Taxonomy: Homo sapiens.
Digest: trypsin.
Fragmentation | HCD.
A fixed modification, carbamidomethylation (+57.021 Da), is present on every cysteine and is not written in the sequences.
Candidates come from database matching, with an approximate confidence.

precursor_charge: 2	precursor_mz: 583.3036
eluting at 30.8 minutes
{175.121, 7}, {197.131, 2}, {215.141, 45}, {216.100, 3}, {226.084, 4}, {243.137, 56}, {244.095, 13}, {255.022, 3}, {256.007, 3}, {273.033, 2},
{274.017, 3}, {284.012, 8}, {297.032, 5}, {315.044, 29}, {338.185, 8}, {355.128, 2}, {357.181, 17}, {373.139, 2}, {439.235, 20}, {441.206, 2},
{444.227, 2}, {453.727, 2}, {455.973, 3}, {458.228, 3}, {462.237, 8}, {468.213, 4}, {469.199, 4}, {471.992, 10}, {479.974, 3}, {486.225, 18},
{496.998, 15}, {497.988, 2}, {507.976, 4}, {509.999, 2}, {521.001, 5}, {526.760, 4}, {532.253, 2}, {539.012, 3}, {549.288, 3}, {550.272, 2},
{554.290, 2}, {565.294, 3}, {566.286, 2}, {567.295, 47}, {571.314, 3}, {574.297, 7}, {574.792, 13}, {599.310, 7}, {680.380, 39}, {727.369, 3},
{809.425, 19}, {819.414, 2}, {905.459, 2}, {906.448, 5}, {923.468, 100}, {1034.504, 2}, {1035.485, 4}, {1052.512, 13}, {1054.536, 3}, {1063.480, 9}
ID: no reliable match
Measured neutral mass: 1164.593 Da